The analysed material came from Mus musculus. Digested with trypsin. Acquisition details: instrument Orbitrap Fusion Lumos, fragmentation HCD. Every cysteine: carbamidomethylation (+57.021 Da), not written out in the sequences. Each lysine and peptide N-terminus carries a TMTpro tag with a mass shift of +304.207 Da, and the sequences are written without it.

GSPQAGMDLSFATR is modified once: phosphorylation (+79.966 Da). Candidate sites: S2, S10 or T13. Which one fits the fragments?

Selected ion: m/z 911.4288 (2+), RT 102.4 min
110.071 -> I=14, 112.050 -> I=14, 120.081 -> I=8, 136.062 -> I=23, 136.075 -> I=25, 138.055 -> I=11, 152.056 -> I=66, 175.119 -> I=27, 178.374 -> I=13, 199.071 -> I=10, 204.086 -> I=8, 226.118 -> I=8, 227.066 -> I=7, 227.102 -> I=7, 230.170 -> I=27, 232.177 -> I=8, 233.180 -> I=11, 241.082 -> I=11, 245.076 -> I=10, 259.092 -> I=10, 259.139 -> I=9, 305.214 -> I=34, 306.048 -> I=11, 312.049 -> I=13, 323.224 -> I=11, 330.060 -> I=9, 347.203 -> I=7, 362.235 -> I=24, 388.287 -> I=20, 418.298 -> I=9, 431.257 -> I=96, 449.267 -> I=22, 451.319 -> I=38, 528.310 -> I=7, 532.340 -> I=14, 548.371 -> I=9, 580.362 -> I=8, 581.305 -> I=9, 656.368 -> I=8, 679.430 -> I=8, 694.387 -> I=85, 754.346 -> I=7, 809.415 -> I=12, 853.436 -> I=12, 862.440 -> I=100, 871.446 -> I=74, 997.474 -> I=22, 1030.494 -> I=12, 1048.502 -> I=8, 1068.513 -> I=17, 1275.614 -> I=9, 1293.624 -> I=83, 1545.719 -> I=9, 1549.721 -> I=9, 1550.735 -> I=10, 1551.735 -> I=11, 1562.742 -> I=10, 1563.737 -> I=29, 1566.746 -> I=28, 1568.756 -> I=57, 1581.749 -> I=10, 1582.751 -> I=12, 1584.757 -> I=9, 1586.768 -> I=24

Checked against y6 at 694.387, y9 at 997.474 and y12 at 1293.624: S2 fits, no fit for S10. The fragment evidence, y6 at 694.387, y9 at 997.474 and y12 at 1293.624, agrees with S2 but not with T13. The modification is located at S2, i.e. GS[+79.9663]PQAGMDLSFATR.

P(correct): 99%
Assignments:
862.440  p-H3PO4++
431.257  b2-H3PO4
694.387  y6
1293.624  y12
305.214  intact tag
175.119  y1
362.235  b1
997.474  y9
1068.513  y10
1030.494  b8-H3PO4
809.415  y7
1275.614  y12-H2O
259.139  y2-NH3
581.305  y5
656.368  b4-H3PO4
120.081  immonium F
226.118  internal-PQ
754.346  b4
347.203  y3
528.310  b3-H3PO4